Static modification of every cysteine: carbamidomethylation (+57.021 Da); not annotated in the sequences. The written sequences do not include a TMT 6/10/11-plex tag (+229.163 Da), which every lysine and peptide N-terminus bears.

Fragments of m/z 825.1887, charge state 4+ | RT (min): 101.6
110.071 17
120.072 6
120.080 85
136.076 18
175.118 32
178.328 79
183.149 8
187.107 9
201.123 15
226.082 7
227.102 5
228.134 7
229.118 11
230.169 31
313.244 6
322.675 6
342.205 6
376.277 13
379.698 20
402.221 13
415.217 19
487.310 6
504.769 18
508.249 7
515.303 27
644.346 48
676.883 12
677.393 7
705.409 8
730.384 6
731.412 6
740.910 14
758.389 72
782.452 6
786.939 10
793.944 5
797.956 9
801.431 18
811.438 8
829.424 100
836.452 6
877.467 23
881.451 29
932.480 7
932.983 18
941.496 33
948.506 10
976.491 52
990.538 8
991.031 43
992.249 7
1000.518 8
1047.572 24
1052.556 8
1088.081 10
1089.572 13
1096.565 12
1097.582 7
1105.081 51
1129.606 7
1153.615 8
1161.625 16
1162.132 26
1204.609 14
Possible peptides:
  GDLENAFLN(deam)LVQCIQNKPLYFADR: 0.99
Mods: deamidation on N9 | Elemental formula: C143[13C]8H235N35[15N]2O43S | Monoisotopic mass: 3296.7269 Da | Share of listed intensity explained: 72% | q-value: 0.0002 | Taxon: Homo sapiens | Neutral mass: 3296.726 Da
Annotated peaks:
ion	m/z
y1	175.12
y4	508.25
y7	881.45
y9²⁺	676.88
y10²⁺	740.91
y12²⁺	877.47
y13²⁺	941.50
y14²⁺	991.03
y15²⁺	1047.57
y16²⁺	1105.08
y17²⁺	1161.63
b2	402.22
b3	515.30
b4	644.35
b5	758.39
b6	829.42
b7	976.49
b8	1089.57
b9	1204.61
y13-H2O²⁺	932.48
y13-NH3²⁺	932.98
y16-NH3²⁺	1096.57
a3	487.31
a6	801.43
a7	948.51
int(DL-CO)	201.12
int(VQ)	228.13
int(DL)	229.12
int(LN(deam)L)	342.21
immonium F	120.08
immonium Y	136.08
whole tag	230.17
y17²⁺ 13C	1162.13

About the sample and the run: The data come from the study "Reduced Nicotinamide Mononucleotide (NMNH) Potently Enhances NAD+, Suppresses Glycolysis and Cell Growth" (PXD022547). The sample was taken from Homo sapiens. Sample conditions: material: cultured cells. Enzyme: trypsin. Measured on Orbitrap Fusion Lumos (HCD).